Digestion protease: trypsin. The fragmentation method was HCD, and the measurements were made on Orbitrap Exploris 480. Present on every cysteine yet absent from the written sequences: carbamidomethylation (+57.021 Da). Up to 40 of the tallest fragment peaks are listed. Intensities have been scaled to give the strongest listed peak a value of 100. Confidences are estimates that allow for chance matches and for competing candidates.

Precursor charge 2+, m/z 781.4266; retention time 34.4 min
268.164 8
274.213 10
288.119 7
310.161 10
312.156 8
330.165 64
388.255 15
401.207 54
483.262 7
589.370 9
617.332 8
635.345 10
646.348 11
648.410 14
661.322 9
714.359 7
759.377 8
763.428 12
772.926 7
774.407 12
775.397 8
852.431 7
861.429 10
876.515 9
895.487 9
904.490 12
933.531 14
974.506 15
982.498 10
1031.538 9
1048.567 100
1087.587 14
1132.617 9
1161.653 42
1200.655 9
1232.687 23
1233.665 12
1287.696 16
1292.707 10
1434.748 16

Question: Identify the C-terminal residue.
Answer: Lysine, written K.

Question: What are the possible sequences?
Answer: TDLAIN(deam)GIDFILQK
Confidence: 99%

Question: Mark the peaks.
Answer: 388.255 [y3 +LQK]; 648.410 [y5 +FI]; 763.428 [y6 +D]; 876.515 [y7 +I]; 933.531 [y8 +G]; 1048.567 [y9 +N(deam)]; 1161.653 [y10 +I]; 1232.687 [y11 +A]; 330.165 [b3 +TDL]; 401.207 [b4 +A]; 1287.696 [b12]; 1031.538 [y9-NH3]; 312.156 [b3-H2O]; 772.926 [precursor-NH3(2+)]